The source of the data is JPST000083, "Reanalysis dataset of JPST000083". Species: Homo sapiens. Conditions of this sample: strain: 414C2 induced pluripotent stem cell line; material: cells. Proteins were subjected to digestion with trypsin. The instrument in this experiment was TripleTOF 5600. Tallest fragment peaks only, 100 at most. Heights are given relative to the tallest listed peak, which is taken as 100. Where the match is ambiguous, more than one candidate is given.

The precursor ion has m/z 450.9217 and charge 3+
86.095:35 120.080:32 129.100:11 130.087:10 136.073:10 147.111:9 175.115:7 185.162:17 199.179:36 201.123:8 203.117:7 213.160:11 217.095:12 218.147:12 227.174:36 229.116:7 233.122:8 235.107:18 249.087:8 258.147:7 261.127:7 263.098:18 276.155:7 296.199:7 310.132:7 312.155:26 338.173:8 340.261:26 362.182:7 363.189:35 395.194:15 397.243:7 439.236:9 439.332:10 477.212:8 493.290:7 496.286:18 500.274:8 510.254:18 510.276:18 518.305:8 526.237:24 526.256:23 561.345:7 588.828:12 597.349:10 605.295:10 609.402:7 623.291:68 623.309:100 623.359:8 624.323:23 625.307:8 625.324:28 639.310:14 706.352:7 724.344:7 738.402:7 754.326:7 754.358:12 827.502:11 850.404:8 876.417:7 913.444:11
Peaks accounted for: [(147.11, "y1 +K"), (276.16, "y2 +E"), (363.19, "y3 +S"), (526.26, "y4 +Y"), (623.31, "y5 +P"), (312.16, "y5 2+"), (724.34, "y6 +T"), (227.17, "b2 +LL"), (340.26, "b3 +I"), (439.33, "b4 +V"), (130.09, "y1-NH3"), (258.15, "y2-H2O"), (605.30, "y5-H2O"), (706.35, "y6-H2O"), (609.40, "b6-H2O"), (199.18, "a2"), (213.16, "int IV"), (86.10, "L/I immonium"), (136.07, "Y immonium")]
ID: LLIVSTTPYSEK
Reliability: 0.99
Mods: none; Theoretical neutral mass: 1349.7442 Da; Error: -0.7 ppm; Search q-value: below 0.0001; Neutral mass: 1349.743 Da; Stretches of unproven order: S5-T6